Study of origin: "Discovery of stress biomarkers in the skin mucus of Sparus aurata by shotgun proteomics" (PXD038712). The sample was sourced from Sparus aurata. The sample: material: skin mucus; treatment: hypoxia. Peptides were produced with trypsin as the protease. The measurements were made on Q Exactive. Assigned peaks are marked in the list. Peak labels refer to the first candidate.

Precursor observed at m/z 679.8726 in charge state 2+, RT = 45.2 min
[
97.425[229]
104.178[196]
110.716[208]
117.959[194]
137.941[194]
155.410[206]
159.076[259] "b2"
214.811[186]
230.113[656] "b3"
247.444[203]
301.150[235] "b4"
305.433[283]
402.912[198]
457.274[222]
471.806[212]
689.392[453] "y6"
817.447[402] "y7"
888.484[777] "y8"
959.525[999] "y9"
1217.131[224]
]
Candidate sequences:
1. TGAAVAAQSSILNR (very strong, 99%)
PTMs: none; Elemental formula: C56H99N19O20; Calculated monoisotopic mass: 1357.7314 Da; Cleavages seen: 7 of 13; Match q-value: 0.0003; From protein: Sulfide:quinone oxidoreductase, mitochondrial (SQOR, A0A671WFM4); Location: 403-416; Taxon: Sparus aurata; Observed mass: 1357.731 Da; Order not shown by the fragments: T1-G2, S9-R14